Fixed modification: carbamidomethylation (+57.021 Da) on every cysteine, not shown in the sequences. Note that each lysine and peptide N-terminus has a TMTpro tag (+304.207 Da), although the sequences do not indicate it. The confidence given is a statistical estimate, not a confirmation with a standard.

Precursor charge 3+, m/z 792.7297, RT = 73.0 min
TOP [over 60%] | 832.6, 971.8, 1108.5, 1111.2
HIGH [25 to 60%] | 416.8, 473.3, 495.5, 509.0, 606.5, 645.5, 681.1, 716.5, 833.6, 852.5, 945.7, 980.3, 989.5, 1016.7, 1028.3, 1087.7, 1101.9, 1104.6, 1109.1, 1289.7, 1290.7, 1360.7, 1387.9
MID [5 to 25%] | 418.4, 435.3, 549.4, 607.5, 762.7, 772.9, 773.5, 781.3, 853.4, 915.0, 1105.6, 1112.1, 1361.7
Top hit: LMGPELAAGQDHCQELFR
Confidence: 0.99
Modified residues: only the fixed ones
Explained intensity: 71%
Cleavages seen: 13 of 17
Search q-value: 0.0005
Order not fixed by the main ion series: P4-E5, G9-Q10, C13-E15
Peak labels: y3 435.3; y6 852.5; y7 989.5; y7++ 495.5; y8 1104.6; y10 1289.7; y10++ 645.5; y11 1360.7; y11++ 681.1; y12++ 716.5; y13++ 772.9; y17++ 980.3; b1 418.4; b2 549.4; b3 606.5; b5 832.6; b6 945.7; b7 1016.7; b8 1087.7; b11 1387.9; b15++ 971.8; b16++ 1028.3; b17++ 1101.9; b3 isotope 607.5; b5 isotope 833.6; y6 isotope 853.4; y8 isotope 1105.6; y10 isotope 1290.7; y11 isotope 1361.7

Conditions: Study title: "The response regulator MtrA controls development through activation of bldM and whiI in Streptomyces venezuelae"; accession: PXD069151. Organism: Streptomyces venezuelae. Conditions of this sample: strain: NRRL B-65442; material: mycelium from agar colonies; time: 5 days; mixed channels: wild type and mtrA deletion, each on MYM agar and R2YE agar; genome: NZ_CP018074.1. Protease: trypsin. How were the spectra acquired? On Orbitrap Eclipse, using CID. Low-resolution MS/MS; allow 0.5 m/z on fragment masses.